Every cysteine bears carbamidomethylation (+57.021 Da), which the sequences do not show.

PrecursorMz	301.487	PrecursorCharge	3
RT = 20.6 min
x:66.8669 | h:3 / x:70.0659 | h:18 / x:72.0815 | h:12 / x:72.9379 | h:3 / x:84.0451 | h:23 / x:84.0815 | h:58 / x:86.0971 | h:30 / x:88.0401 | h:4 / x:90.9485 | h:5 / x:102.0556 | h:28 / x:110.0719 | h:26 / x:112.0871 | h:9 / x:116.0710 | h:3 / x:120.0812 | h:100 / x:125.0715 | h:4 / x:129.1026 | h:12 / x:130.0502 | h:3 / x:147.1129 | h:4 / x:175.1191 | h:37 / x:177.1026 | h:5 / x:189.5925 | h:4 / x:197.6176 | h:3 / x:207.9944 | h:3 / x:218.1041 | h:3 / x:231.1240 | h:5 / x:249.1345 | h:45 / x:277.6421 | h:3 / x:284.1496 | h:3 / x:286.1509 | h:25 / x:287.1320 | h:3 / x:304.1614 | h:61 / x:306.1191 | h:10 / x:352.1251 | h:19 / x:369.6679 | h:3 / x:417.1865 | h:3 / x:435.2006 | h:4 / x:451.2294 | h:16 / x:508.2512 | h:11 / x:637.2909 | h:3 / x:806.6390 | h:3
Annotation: 175.1191: y1 +R; 304.1614: y2 +E; 451.2294: y3 +F; 508.2512: y4 +G; 637.2909: y5 +E; 286.1509: y2-H2O; 287.1320: y2-NH3; 249.1345: b2-NH3; 125.0715: b2-NH3 2+; 189.5925: b3-NH3 2+; 435.2006: b4-NH3; 218.1041: b4-NH3 2+; 84.0451: imm E-H2O; 84.0815: imm K-NH3; 102.0556: imm E; 110.0719: imm H; 112.0871: imm R-NH3; 120.0812: imm F
Potential peptides:
- KHEGFER (0.99)
Modified residues: none | Share of listed intensity explained: 74% | Source protein: Spectrin alpha chain, non-erythrocytic 1 (Sptan1, P16546) | Position in protein: 1274-1280 | Organism: Mus musculus | Precursor neutral mass: 901.439 Da | Order not fixed by the main ion series: K1-H2

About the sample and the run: Biological source: Mus musculus. Sample details: treatment: proximity labeling with Lamp1 bait. The peptides result from digestion with trypsin. Instrument and fragmentation method: Q Exactive, HCD.